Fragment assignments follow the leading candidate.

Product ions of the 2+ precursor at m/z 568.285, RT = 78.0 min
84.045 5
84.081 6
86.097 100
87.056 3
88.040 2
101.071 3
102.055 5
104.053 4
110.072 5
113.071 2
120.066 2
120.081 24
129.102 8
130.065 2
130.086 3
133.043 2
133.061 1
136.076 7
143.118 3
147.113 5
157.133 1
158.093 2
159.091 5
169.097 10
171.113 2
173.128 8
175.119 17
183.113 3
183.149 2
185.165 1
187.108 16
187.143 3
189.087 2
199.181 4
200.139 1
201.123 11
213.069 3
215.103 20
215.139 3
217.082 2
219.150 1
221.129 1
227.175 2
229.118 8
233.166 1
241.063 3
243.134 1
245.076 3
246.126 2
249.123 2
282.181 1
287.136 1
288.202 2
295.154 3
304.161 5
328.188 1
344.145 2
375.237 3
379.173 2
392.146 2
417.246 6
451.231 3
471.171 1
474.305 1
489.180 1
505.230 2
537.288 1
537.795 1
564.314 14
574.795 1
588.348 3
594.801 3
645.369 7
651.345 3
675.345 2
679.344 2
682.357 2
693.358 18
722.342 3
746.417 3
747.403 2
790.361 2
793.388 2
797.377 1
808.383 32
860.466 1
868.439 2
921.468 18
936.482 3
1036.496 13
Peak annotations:
175.12  y1
304.16  y2
417.25  y3
564.31  y4
693.36  y5
808.38  y6
921.47  y7
1036.50  y8
215.10  b2
328.19  b3
158.09  y1-NH3
287.14  y2-NH3
675.35  y5-H2O
187.11  a2
201.12  int. DI-CO
215.14  int. IE-CO
217.08  int. DE-CO
229.12  int. DI
243.13  int. IE
245.08  int. DE
344.15  int. DID
392.15  int. DEF
505.23  int. IDEF
84.05  E-H2O immonium
86.10  L/I immonium
88.04  D immonium
102.06  E immonium
120.08  F immonium
Best match: VDIDEFIER
Reliability: firm
Modifications: none
Chemical formula: C50H78N12O18
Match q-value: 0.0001
Neutral mass: 1134.555 Da
Residues whose order the peaks leave open: none

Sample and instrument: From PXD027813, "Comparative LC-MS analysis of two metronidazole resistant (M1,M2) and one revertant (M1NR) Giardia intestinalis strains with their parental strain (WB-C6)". organism=Giardia lamblia ATCC 50803. Peptides were generated by digestion with trypsin. Instrument = Q Exactive Plus; fragmentation = HCD.